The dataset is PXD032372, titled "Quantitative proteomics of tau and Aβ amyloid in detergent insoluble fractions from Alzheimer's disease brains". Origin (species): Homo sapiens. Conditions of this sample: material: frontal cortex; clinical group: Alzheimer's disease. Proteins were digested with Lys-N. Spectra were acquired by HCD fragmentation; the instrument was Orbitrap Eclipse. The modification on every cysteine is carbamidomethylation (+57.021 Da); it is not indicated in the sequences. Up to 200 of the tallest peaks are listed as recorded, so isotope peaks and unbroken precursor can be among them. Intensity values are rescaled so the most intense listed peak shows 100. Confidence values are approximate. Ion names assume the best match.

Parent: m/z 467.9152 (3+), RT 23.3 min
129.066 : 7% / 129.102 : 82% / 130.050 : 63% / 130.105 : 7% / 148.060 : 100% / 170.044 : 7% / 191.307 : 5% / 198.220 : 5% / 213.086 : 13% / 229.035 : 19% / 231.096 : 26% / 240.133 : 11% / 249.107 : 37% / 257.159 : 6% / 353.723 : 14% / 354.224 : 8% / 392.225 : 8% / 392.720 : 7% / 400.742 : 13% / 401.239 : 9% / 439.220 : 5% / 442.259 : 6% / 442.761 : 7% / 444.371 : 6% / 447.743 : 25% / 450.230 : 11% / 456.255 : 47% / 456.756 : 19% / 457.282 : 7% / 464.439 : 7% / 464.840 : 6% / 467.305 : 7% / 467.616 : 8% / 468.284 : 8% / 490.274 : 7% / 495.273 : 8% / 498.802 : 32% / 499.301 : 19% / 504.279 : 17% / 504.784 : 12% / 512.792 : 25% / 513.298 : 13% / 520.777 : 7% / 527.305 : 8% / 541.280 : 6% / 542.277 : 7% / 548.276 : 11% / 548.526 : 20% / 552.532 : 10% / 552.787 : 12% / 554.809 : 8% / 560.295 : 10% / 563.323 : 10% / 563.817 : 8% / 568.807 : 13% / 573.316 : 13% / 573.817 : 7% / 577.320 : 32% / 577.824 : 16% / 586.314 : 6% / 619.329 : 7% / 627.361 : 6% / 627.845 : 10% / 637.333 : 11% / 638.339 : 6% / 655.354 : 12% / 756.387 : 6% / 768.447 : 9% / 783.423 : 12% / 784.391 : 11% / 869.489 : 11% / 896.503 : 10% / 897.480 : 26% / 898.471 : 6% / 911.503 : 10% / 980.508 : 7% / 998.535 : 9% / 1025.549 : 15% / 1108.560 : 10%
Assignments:
y(1)-H2O	130.05
y(1)	148.06
y(2)-H2O	231.10
b(2)-NH3	240.13
y(2)	249.11
b(2)	257.16
b(6)++	392.23
b(7)-NH3++	447.74
b(7)++	456.26
b(7)++ isotope	456.76
b(8)-NH3++	504.28
b(8)-NH3++ isotope	504.78
b(8)++	512.79
b(8)++ isotope	513.30
b(9)-NH3++	568.81
b(9)++	577.32
b(9)++ isotope	577.82
b(10)-NH3++	619.33
b(10)++	627.85
y(10)++	637.33
b(7)	911.50
Proposed sequence: KQLERQQLETE
Estimated confidence: firm, 99%
Elemental formula: C58H100N18O22
Theoretical neutral mass: 1400.7260 Da
Error: -1.6 ppm
Matched intensity: 44%
From protein: Ezrin (EZR, P15311)
Position in protein: 316-326
Taxon: Homo sapiens
Order not fixed by the main ion series: L3-Q6